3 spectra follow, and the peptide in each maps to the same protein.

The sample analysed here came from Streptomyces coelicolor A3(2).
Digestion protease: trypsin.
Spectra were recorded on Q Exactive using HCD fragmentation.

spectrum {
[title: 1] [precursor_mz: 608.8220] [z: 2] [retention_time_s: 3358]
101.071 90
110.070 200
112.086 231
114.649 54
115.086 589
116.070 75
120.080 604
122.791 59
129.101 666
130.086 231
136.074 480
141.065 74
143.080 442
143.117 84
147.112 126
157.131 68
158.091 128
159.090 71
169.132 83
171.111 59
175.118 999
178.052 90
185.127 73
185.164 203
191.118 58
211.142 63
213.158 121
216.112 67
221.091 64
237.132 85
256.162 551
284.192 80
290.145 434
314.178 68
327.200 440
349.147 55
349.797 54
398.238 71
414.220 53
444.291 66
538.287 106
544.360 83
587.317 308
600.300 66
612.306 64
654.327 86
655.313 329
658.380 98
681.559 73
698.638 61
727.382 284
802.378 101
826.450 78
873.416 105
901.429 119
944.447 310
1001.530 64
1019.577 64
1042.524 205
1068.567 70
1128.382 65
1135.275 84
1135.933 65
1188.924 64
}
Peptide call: [+43.0058]-VIAAFPREDR (highly likely)
Peak identities: 112.086 -> imm(R-NH3) | 115.086 -> a(1) | 120.080 -> imm(F) | 143.080 -> b(1) | 157.131 -> internal-IA-CO | 158.091 -> y(1)-NH3 | 175.118 -> y(1) | 185.127 -> internal-IA | 256.162 -> b(2) | 290.145 -> y(2) | 327.200 -> b(3) | 398.238 -> b(4) | 600.300 -> parent-NH3(2+) | 654.327 -> y(5)-H2O | 655.313 -> y(5)-NH3 | 802.378 -> y(6)-NH3 | 873.416 -> y(7)-NH3 | 944.447 -> y(8)-NH3 | 1042.524 -> b(9)

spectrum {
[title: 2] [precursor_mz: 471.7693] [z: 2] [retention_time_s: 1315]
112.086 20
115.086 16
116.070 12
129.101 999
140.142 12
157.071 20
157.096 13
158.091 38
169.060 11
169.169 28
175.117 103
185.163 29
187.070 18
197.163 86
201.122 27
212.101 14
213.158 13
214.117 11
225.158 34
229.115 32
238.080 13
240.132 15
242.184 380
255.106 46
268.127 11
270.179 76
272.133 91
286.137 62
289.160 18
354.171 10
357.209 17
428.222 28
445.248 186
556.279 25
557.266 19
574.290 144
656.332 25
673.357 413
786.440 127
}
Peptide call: [+57.0215]-VLVEGVNR (highly likely)
Peak identities: 112.086 -> imm(R-NH3) | 129.101 -> a(1) | 157.096 -> b(1) | 158.091 -> y(1)-NH3 | 169.060 -> internal-EG-H2O | 175.117 -> y(1) | 185.163 -> internal-LV-CO | 187.070 -> internal-EG | 201.122 -> internal-VE-CO | 213.158 -> internal-LV | 214.117 -> internal-VN | 229.115 -> internal-VE | 242.184 -> a(2) | 268.127 -> internal-VEG-H2O | 270.179 -> b(2) | 272.133 -> y(2)-NH3 | 286.137 -> internal-VEG | 289.160 -> y(2) | 428.222 -> y(4)-NH3 | 445.248 -> y(4) | 556.279 -> y(5)-H2O | 557.266 -> y(5)-NH3 | 574.290 -> y(5) | 656.332 -> y(6)-NH3 | 673.357 -> y(6) | 786.440 -> y(7)

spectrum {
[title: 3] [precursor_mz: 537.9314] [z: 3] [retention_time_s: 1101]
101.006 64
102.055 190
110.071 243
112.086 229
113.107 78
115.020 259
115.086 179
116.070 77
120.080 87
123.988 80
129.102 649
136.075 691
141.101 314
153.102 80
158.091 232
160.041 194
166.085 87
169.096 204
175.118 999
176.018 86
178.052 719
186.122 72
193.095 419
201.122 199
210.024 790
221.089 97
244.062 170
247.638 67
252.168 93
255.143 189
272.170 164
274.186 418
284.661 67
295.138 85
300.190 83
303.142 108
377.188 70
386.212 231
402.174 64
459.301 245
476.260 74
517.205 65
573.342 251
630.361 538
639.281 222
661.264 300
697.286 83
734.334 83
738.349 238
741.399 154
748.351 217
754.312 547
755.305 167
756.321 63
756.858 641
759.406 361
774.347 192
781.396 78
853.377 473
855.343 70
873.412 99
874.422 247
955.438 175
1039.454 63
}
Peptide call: VGYRFDDEGNK[+57.0215]VR (highly likely)
Peak identities: 102.055 -> imm(E) | 112.086 -> imm(R-NH3) | 120.080 -> imm(F) | 129.102 -> a(2) | 136.075 -> imm(Y) | 158.091 -> y(1)-NH3 | 175.118 -> y(1) | 193.095 -> internal-GY-CO | 221.089 -> internal-GY | 274.186 -> y(2) | 377.188 -> internal-GYR | 459.301 -> y(3) | 476.260 -> b(4) | 573.342 -> y(4) | 630.361 -> y(5) | 738.349 -> b(6) | 741.399 -> y(6)-H2O | 748.351 -> y(12)-NH3(2+) | 756.858 -> y(12)(2+) | 759.406 -> y(6) | 853.377 -> b(7)

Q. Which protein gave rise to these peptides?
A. Large ribosomal subunit protein uL24 (rplX, Q9L0C9).

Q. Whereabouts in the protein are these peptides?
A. VIAAFPREDR (23-32), VLVEGVNR (33-40), VGYRFDDEGNKVR (86-98).

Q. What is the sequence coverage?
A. 31 of 107 residues; coverage 29%.